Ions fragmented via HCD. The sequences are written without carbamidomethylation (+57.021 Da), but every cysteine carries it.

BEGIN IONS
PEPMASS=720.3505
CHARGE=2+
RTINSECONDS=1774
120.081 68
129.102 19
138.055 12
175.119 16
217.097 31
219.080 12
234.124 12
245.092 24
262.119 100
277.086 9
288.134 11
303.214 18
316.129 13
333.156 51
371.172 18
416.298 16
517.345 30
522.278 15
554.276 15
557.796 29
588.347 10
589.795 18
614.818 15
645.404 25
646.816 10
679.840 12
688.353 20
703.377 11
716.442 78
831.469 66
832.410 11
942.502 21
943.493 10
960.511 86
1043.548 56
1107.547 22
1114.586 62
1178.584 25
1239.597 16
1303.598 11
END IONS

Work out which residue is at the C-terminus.
Lysine, written K.

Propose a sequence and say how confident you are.
FNAM[Oxidation]EDAQTLRK - 99%

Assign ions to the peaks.
immonium F = 120.081, y1-H2O = 129.102, internal AM[Oxidation] = 219.080, a2 = 234.124, b2-NH3 = 245.092, b2 = 262.119, internal M[Oxidation]E = 277.086, y2 = 303.214, b3-NH3 = 316.129, b3 = 333.156, y3 = 416.298, y4 = 517.345, y9-CH4SO 2+ = 522.278, y9 2+ = 554.276, y10-CH4SO 2+ = 557.796, y10 2+ = 589.795, y11-CH4SO 2+ = 614.818, y5 = 645.404, y11 2+ = 646.816, prec-CH4SO 2+ = 688.353, y6 = 716.442, y7 = 831.469, y8-H2O = 942.502, y8-NH3 = 943.493, y8 = 960.511, y9-CH4SO = 1043.548, y9 = 1107.547, y10-CH4SO = 1114.586, y10 = 1178.584

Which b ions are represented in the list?
b2 and b3.